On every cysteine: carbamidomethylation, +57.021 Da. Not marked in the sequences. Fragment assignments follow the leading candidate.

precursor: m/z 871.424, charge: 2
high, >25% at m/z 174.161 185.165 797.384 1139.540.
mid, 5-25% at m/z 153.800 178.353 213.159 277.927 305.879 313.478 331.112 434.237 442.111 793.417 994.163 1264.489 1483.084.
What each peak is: y4 at 434.237 | y7 at 797.384 | y10 at 1139.540 | b2 at 213.159 | a2 at 185.165
Best match: IVENFDNLEYATSAR [high, 90%]
Chemical formula: C76H116N20O27; Monoisotopic mass: 1740.8319 Da; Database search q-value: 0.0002; Source protein: Helicase sen1 (herd-1, Q9NEM5); Neutral mass: 1740.833 Da; Order taken from the database: I1-V2, E3-F5, D6-L8, E9-A11, T12-R15

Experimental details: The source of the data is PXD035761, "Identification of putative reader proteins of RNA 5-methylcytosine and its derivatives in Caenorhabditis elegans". In terms of species, the sample is from Caenorhabditis elegans. Sample conditions: material: whole worm lysate, RNA bait pulldown; time: gravid adult; medium: NGM plates with E. coli HB101. Proteolysis: trypsin. Instrument = Q Exactive. Where isotope peaks gave a fragment's charge, it was converted to its singly charged m/z.